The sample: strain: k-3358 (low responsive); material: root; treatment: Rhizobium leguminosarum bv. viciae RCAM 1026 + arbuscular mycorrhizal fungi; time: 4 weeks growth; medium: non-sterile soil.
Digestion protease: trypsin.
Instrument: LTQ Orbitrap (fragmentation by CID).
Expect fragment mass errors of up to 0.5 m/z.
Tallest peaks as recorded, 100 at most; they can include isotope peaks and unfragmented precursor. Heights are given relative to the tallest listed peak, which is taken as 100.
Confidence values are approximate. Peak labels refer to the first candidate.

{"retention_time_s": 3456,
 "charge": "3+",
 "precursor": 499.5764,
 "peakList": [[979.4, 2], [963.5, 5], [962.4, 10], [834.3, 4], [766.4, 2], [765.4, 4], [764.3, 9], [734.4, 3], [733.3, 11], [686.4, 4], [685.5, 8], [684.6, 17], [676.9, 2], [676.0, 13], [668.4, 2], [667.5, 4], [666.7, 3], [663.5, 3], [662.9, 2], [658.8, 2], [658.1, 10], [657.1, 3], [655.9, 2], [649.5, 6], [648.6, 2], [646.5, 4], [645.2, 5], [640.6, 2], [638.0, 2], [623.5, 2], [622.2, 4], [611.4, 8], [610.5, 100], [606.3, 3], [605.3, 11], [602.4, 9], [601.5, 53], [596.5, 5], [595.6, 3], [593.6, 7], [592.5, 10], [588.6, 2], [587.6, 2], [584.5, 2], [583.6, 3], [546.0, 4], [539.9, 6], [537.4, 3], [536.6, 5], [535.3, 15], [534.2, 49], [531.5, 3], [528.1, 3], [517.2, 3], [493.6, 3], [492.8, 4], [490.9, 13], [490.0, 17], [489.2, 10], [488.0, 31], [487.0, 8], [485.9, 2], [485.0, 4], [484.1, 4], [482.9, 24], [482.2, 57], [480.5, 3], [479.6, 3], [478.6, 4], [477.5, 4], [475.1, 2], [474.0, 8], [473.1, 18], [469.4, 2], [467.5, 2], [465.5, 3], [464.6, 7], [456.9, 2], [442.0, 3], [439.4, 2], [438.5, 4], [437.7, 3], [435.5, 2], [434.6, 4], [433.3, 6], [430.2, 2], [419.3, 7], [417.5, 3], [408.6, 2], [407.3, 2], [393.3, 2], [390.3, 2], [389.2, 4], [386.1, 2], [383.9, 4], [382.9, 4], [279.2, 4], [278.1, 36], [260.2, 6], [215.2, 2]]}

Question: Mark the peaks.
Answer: y2 at 278.1; y3-H2O at 389.2; b3 at 419.3; y8++ or b8++ at 482.2; b4 at 534.2; y4 at 535.3; b10-H2O++ at 601.5; b5 at 605.3; b5 M+1 at 606.3; b10++ at 610.5; b11++ at 676.0; b6 at 733.3; b6 M+1 at 734.4; y6 at 764.3; y6 M+1 at 765.4; b7 at 834.3; b8 at 962.4

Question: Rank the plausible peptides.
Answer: RFDDAQTQKEMK, confident

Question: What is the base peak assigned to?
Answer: The m/z 610.5 peak is b10++, meaning the first 10 residues (RFDDAQTQKE), charge 2+.